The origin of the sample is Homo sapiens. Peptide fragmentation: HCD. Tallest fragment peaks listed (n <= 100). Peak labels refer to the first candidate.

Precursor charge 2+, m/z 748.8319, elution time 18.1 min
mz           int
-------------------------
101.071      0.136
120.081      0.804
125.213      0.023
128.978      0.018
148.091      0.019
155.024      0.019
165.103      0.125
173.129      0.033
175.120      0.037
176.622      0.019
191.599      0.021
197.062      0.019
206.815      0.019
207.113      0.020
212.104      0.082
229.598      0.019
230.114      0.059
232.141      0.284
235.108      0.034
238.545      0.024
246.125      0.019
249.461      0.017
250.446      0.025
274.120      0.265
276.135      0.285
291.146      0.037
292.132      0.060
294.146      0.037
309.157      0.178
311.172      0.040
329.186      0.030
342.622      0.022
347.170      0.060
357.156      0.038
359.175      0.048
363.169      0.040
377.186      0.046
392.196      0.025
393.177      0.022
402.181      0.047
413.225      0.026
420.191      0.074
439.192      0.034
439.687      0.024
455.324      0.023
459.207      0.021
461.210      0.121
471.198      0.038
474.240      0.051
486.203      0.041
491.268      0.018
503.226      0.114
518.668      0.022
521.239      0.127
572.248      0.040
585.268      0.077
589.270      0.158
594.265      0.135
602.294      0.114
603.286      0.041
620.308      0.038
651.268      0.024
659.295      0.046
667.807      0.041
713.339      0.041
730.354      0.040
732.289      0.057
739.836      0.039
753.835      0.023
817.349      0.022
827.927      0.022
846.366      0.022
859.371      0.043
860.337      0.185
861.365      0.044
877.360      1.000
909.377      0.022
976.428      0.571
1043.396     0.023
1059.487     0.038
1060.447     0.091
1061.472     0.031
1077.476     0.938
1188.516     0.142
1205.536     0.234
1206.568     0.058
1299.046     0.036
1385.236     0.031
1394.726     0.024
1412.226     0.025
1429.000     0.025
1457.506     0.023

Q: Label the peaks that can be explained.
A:
175.12 → y(1) +R
232.14 → y(2) +G
347.17 → y(3) +D
461.21 → y(4) +N
589.27 → y(5) +Q
877.36 → y(7) +QC[+57.0215]
976.43 → y(8) +V
1077.48 → y(9) +T
1205.54 → y(10) +Q
292.13 → b(3) +GSF
420.19 → b(4) +Q
521.24 → b(5) +T
620.31 → b(6) +V
572.25 → y(5)-NH3
860.34 → y(7)-NH3
1060.45 → y(9)-NH3
1188.52 → y(10)-NH3
594.27 → y(10)-H2O 2+
667.81 → y(11)-H2O 2+
274.12 → b(3)-H2O
402.18 → b(4)-H2O
503.23 → b(5)-H2O
602.29 → b(6)-H2O
603.29 → b(6)-NH3
730.35 → b(7)-H2O
392.20 → a(4)
739.84 → p-H2O 2+
207.11 → int. SF-CO
212.10 → int. QT-H2O
230.11 → int. QT
235.11 → int. SF
276.14 → int. FQ
311.17 → int. QTV-H2O
329.19 → int. QTV
359.18 → int. FQT-H2O
363.17 → int. SFQ
377.19 → int. FQT
101.07 → imm Q
120.08 → imm F

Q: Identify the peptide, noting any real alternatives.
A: GSFQTVQC[+57.0215]QNDGR, 99%

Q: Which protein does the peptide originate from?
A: Thyroglobulin (TG, P01266), residues 56 to 68.

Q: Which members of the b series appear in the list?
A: b3, b4, b5 and b6.